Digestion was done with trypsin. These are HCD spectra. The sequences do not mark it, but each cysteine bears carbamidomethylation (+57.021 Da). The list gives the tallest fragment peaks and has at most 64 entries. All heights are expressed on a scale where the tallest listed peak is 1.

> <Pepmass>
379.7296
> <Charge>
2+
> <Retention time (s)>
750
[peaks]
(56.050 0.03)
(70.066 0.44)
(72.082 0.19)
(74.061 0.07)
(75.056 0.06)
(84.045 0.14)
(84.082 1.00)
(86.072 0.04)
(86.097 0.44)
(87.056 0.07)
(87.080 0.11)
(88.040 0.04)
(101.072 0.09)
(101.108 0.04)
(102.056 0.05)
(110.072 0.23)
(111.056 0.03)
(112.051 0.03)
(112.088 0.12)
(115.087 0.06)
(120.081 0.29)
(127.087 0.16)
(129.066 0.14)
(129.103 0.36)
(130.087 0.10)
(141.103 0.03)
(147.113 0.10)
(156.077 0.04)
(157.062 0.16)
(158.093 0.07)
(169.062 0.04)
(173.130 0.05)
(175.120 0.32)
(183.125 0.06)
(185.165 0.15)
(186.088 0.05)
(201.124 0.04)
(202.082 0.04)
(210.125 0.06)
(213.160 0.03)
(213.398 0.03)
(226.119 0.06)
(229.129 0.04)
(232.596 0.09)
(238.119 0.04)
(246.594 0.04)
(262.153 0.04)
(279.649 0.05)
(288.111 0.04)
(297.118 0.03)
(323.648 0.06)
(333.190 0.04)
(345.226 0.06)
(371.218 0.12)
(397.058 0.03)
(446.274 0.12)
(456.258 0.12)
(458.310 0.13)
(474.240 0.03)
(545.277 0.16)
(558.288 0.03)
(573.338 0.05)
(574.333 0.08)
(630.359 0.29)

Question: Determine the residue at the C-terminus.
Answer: R, that is, arginine.

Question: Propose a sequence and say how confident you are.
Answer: KGDIVAR 0.99

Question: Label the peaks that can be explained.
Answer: imm(K-NH3) 84.082, imm(L/I) 86.097, y1+ 175.120, y6+ 630.359, imm(V) 72.082, y4+ 458.310, precursor-NH3++ 371.218, imm(R-NH3) 112.088, y1-NH3+ 158.093, y3+ 345.226, y5+ 573.338, a1+ 101.108, y2-NH3+ 229.129, imm(D) 88.040

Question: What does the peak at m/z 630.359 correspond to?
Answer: It is y6+ at m/z 630.359: the last 6 residues (GDIVAR), charge 1+.